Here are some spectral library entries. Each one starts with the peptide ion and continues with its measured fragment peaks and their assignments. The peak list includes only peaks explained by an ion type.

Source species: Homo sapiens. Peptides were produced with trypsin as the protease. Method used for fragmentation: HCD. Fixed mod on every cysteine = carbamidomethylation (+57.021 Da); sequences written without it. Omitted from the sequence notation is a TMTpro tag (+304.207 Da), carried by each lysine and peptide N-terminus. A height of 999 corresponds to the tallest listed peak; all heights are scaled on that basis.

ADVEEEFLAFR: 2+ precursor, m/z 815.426
112.087 57 Imm-R-NH3
120.081 474 Imm-F
158.092 117 y_1-NH3
175.119 572 y_1
305.160 146 y_2-NH3
305.215 173 whole tag
322.187 92 y_2
348.257 69 a_1
376.198 94 y_3-NH3
376.253 124 b_1
388.131 51 internal-EEE
393.224 109 y_3
491.279 334 b_2
506.307 81 y_4
590.347 153 b_3
653.375 440 y_5
719.389 259 b_4
782.417 358 y_6
848.431 220 b_5
911.459 324 y_7
977.474 496 b_6
1040.499 116 y_8
1096.549 55 a_7
1124.541 245 b_7
1139.569 999 y_9
1254.597 213 y_10
1308.660 70 b_9
Probability: 99%

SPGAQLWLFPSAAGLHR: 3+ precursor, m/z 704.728
110.071 655 Imm-H
120.081 569 Imm-F
143.118 68 internal-GL-CO
159.091 999 Imm-W
171.113 66 internal-GL
175.119 291 y_1
185.092 67 internal-PS
305.215 295 whole tag
392.247 329 b_1
404.724 75 y_8(2+)
546.315 186 b_3
617.358 212 b_4
624.357 81 y_6
711.386 195 y_7
745.415 655 b_5
791.413 72 y_8-NH3
808.438 823 y_8
830.505 69 a_6
858.500 535 b_6
955.507 350 y_9
1068.594 181 y_10
1254.670 94 y_11
Probability: 99%